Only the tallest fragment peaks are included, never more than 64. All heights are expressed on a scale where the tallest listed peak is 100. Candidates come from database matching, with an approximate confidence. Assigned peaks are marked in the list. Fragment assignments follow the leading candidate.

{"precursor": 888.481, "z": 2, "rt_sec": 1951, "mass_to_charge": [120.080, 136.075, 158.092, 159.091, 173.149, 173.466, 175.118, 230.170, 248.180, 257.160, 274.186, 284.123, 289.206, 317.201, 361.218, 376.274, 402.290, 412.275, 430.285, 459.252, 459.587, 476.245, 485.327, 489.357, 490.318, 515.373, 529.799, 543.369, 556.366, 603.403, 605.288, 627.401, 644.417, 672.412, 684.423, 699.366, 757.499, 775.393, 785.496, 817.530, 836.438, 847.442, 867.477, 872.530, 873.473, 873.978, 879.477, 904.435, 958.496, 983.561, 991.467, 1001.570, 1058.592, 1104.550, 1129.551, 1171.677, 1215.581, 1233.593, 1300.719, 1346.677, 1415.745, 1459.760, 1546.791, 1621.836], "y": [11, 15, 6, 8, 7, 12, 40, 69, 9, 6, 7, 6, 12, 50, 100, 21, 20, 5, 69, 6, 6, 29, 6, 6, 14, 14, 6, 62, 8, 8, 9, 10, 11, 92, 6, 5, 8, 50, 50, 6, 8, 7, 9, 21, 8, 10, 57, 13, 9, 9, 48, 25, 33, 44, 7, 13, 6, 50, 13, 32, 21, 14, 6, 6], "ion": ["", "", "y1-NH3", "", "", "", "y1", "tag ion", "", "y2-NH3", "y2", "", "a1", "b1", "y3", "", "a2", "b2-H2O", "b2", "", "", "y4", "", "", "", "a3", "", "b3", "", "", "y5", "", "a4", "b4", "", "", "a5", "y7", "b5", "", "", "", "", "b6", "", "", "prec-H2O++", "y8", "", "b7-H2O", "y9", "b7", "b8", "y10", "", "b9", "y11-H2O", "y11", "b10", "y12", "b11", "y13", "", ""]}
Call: (tmt)-SLIEISEGIEDSVR
Reliability: firm
Competing matches: n/a
Molecular formula: C73[13C]4H131N18[15N]O28
Calculated mass: 1774.9515 Da
Matched intensity: 82%
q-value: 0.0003
Residues the ladder does not order: none

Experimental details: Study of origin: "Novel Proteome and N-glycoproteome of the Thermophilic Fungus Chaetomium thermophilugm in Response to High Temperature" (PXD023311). This sample is of Thermochaetoides thermophila origin. Experimental condition: strain: CGMCC 3.17990; material: mycelium; medium: CCM medium; time: 3 days growth; temperature: 30, 50 and 55 °C mixed in one TMT set; fraction: 7. The enzyme used for digestion was trypsin. Setup: Q Exactive Plus, HCD.